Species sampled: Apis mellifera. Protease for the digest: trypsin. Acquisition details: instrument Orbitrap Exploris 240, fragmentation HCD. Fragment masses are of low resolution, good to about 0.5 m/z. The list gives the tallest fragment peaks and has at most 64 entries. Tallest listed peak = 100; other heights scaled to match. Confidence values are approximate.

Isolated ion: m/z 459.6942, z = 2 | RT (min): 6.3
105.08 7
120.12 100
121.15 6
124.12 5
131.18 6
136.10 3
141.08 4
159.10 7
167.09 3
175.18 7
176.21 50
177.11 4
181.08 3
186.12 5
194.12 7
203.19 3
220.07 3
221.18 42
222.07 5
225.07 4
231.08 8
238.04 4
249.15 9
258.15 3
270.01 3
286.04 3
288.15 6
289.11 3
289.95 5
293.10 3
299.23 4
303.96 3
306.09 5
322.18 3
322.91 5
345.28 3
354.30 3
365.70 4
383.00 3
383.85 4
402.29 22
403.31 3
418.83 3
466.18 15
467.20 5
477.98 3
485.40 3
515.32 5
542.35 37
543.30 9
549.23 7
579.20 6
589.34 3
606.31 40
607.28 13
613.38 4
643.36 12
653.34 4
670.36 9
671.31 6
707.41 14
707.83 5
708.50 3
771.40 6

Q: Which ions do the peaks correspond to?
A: y1 = 175.18; a2 = 221.18; b2-H2O = 231.08; b2 = 249.15; b3-H2O = 288.15; y2 = 322.18; y4 = 466.18; y4+i = 467.20; b6-H2O = 579.20; y5 = 613.38; y6 = 670.36; y7 = 771.40

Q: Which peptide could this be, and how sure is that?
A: FTGM[+15.9949]GSM[+15.9949]R
Reliability: high, 99%
Alternative assignments: none

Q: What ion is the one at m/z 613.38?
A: The peak at m/z 613.38 is the ion y5, which here means the last 5 residues (MGSMR), charge 1+.

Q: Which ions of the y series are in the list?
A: y1, y2, y4, y5, y6 and y7.